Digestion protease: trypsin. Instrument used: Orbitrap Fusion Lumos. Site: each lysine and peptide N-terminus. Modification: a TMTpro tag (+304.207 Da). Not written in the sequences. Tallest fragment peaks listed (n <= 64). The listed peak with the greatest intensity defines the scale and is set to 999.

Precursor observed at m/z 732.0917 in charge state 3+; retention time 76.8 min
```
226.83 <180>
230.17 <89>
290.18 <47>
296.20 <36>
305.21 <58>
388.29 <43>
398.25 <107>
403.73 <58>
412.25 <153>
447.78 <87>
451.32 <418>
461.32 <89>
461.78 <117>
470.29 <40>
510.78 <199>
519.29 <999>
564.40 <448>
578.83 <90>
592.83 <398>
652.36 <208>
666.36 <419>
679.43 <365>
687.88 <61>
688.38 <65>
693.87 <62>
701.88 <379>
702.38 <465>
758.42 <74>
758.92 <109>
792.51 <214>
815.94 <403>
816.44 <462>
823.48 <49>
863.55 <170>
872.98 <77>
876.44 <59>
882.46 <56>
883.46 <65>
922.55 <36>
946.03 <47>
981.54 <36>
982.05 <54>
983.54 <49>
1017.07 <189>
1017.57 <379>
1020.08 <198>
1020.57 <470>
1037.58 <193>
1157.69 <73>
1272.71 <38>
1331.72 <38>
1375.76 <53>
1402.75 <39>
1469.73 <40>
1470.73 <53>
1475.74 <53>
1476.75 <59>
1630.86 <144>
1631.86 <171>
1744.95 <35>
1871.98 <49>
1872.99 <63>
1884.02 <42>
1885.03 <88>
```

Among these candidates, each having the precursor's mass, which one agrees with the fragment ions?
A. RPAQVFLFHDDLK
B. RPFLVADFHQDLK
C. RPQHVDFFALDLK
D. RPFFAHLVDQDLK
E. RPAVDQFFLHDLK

Pick C, RPQHVDFFALDLK. Matches among the b and y ions: 7 for A, 7 for B, 22 for C, 7 for D and 7 for E.

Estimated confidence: 99%
Peak labels: 451.32 (y1) | 564.40 (y2) | 679.43 (y3) | 792.51 (y4) | 863.55 (y5) | 1157.69 (y7) | 1272.71 (y8) | 461.32 (b1) | 823.48 (b4) | 412.25 (b4^2) | 922.55 (b5) | 461.78 (b5^2) | 1037.58 (b6) | 519.29 (b6^2) | 592.83 (b7^2) | 1331.72 (b8) | 666.36 (b8^2) | 1402.75 (b9) | 701.88 (b9^2) | 758.42 (b10^2) | 1630.86 (b11) | 815.94 (b11^2) | 403.73 (b4-17^2) | 510.78 (b6-17^2) | 305.21 (intact tag) | 702.38 (b9^2+i) | 758.92 (b10^2+i) | 816.44 (b11^2+i) | 1631.86 (b11+i)